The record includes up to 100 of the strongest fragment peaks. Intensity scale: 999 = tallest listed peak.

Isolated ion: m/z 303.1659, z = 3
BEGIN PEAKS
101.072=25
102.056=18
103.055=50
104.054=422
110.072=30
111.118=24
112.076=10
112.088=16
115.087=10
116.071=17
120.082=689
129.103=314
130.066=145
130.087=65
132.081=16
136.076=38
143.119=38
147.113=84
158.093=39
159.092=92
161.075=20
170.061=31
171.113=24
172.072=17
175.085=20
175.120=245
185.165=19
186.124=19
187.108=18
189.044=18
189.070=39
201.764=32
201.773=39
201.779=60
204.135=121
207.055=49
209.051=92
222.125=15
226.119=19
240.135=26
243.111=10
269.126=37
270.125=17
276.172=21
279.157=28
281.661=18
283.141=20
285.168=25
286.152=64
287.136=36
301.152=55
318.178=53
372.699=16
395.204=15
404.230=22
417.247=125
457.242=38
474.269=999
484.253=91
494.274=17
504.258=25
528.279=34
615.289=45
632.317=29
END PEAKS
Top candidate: FKQWNGK, 99%
Mods: none | Molecular formula: C43H62N12O10 | Calculated mass: 906.4712 Da | Explained intensity: 34% | Taxon: Bos taurus | Measured neutral mass: 906.476 Da | Residues the ladder does not order: F1-K2
Interpreted peaks:
147.113 → y1
204.135 → y2
318.178 → y3
504.258 → y4
632.317 → y5
276.172 → b2
404.230 → b3
129.103 → y1-H2O
130.087 → y1-NH3
186.124 → y2-H2O
187.108 → y2-NH3
301.152 → y3-NH3
615.289 → y5-NH3
101.072 → imm Q
120.082 → imm F
159.092 → imm W

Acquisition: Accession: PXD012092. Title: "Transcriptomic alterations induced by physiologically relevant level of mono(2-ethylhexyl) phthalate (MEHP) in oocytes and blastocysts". The sample was prepared from Bos taurus. Pooled oocytes lysed in 8 M urea, reduced, alkylated, trypsin digested, desalted on Oasis HLB; nanoAcquity UPLC with a T3 HSS C18 column and a 155 min gradient; Q Exactive HF, DDA Top20. Sample details: material: in vitro matured oocytes (pool of 200). The protease used was trypsin.